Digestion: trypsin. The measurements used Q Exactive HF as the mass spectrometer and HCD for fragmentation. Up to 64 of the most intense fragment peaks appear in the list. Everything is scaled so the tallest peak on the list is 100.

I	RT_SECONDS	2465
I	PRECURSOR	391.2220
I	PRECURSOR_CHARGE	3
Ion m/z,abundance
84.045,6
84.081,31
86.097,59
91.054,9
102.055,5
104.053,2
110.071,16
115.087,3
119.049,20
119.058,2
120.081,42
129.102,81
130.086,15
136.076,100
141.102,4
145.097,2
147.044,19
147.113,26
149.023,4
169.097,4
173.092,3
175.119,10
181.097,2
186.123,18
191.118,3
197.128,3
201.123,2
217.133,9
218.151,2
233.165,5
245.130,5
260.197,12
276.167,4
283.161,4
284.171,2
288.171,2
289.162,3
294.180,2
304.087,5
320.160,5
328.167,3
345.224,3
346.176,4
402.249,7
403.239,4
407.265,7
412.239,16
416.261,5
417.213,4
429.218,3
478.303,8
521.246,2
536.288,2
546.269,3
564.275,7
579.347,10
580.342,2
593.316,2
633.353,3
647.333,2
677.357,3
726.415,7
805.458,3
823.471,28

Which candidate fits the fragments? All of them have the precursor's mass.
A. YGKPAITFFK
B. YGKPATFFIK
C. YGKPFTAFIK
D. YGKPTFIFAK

Chosen: C (YGKPFTAFIK).

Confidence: 0.99
Assigned peaks:
* 147.11 = y1
* 260.20 = y2
* 407.27 = y3
* 478.30 = y4
* 579.35 = y5
* 726.42 = y6
* 823.47 = y7
* 412.24 = y7^2
* 129.10 = y1-H2O
* 130.09 = y1-NH3
* 805.46 = y7-H2O
* 145.10 = internal TA-CO
* 173.09 = internal TA
* 186.12 = internal GK
* 217.13 = internal PF-CO
* 245.13 = internal PF
* 320.16 = internal FTA
* 328.17 = internal PFT-H2O
* 346.18 = internal PFT
* 417.21 = internal PFTA
* 84.08 = imm K-NH3
* 86.10 = imm L/I
* 120.08 = imm F
* 136.08 = imm Y